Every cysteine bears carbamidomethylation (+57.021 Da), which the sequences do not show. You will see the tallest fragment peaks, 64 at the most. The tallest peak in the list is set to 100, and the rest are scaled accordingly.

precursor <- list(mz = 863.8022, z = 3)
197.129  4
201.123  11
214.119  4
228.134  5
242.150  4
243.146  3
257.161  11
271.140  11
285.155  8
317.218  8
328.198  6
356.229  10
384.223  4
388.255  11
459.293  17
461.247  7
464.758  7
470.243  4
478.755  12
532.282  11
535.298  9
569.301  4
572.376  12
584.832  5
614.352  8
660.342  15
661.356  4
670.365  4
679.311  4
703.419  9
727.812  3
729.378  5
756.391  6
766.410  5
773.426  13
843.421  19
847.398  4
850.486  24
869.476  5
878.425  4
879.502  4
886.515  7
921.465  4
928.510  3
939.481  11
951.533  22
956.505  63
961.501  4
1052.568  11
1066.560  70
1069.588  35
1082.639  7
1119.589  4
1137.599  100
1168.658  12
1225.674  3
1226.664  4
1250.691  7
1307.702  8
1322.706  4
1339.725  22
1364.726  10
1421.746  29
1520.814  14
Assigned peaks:
m/z 317.218: y3 +GLK
m/z 388.255: y4 +A
m/z 459.293: y5 +A
m/z 572.376: y6 +L
m/z 703.419: y7 +M
m/z 850.486: y8 +F
m/z 951.533: y9 +T
m/z 1066.560: y10 +N[Deamidated]
m/z 1137.599: y11 +A
m/z 569.301: y11^2
m/z 1250.691: y12 +I
m/z 1307.702: y13 +G
m/z 1364.726: y14 +G
m/z 1421.746: y15 +G
m/z 1520.814: y16 +V
m/z 201.123: b2 +SL
m/z 614.352: b6
m/z 729.378: b7 +D
m/z 843.421: b8 +N
m/z 956.505: b9 +L
m/z 478.755: b9^2
m/z 1069.588: b10 +I
m/z 535.298: b10^2
m/z 1168.658: b11 +V
m/z 584.832: b11^2
m/z 1225.674: b12 +G
m/z 1339.725: b14 +GG
m/z 670.365: b14^2
m/z 1119.589: y11-H2O
m/z 939.481: b9-NH3
m/z 470.243: b9-NH3^2
m/z 1052.568: b10-NH3
m/z 1322.706: b14-NH3
m/z 661.356: b14-H2O^2
m/z 928.510: a9
m/z 214.119: int VGG
m/z 228.134: int NL
m/z 242.150: int GIA
m/z 271.140: int VGGG
m/z 285.155: int GGGI
Sequence: SLADKVDNLIVGGGIAN[Deamidated]TFMLAAGLK (almost certain, 99%)
Molecular formula: C115H193N29O36S
Calculated mass: 2588.3884 Da
Matched intensity: 80%
Bonds covered: 19 of 25
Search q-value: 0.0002
Residues the ladder does not order: S1-L2, A3-V6, G24-K26

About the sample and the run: The sample was sourced from Cupriavidus necator H16. Recorded for this sample: strain: H16 (DSM 428); genome: GCA_000009285.2; material: whole cells; setting: chemostat steady state; medium: minimal medium, ammonium limitation (fructose carbon source); dilution rate: 0.25 per hour. Proteins were proteolysed with trypsin. Instrument: Q Exactive HF; fragmentation: HCD.